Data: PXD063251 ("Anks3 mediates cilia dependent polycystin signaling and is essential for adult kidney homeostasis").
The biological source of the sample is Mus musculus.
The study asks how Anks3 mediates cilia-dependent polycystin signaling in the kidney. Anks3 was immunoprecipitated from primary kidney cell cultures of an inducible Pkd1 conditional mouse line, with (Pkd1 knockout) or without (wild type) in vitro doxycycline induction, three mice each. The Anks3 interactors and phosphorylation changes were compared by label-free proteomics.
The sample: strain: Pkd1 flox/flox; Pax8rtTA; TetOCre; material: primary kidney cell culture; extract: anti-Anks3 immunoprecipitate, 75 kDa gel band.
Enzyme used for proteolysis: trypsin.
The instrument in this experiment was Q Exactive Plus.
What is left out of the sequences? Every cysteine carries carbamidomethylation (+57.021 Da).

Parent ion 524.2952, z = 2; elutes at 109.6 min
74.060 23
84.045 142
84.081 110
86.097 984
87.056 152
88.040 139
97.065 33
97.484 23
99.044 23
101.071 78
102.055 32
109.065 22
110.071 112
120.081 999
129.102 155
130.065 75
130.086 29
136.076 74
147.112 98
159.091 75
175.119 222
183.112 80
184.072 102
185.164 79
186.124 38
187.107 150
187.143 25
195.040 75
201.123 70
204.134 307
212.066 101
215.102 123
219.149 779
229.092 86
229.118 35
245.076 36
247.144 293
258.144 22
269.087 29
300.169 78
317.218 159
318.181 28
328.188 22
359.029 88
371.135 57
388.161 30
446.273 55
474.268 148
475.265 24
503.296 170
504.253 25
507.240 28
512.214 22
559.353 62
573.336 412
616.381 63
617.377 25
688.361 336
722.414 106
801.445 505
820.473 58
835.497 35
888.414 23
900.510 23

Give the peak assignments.
m/z 175.119: y1
m/z 474.268: y4
m/z 573.336: y5
m/z 688.361: y6
m/z 801.445: y7
m/z 900.510: y8
m/z 247.144: b2
m/z 219.149: a2
m/z 187.107: internal-DV-28
m/z 201.123: internal-ID-28
m/z 215.102: internal-DV
m/z 229.118: internal-ID
m/z 328.188: internal-VID
m/z 84.045: immonium E-18
m/z 86.097: immonium L/I
m/z 88.040: immonium D
m/z 102.055: immonium E
m/z 120.081: immonium F

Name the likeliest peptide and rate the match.
1. FVIDVGLER (confidence 0.99)
Another precursor seems to contribute: NNGFIWIGK, charge 2, m/z 524.78; its peaks: y1 147.112, y2 204.134, b2 229.092, y3 317.218, y4 503.296, y5 616.381, y7 820.473